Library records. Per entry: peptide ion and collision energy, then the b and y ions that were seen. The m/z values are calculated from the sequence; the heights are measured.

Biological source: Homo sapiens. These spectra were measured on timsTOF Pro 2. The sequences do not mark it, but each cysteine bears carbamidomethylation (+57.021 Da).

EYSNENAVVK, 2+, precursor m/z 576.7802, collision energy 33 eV
246.181 490 y2
293.113 335 b2
345.250 245 y3
416.287 742 y4
494.188 275 b4
530.330 712 y5
659.372 999 y6
737.274 652 b6
773.415 443 y7
808.311 281 b7
860.447 652 y8
907.379 221 b8
1023.511 251 y9

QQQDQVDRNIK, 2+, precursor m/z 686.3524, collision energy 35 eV
500.210 999 b4
645.368 896 y5
744.436 632 y6
872.495 632 y7
987.522 999 y8
1112.508 323 b9
1225.592 735 b10

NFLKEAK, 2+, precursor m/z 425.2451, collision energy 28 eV
347.193 160 y3
475.287 462 y4
588.372 915 y5
632.340 588 b5
703.377 999 b6
735.440 730 y6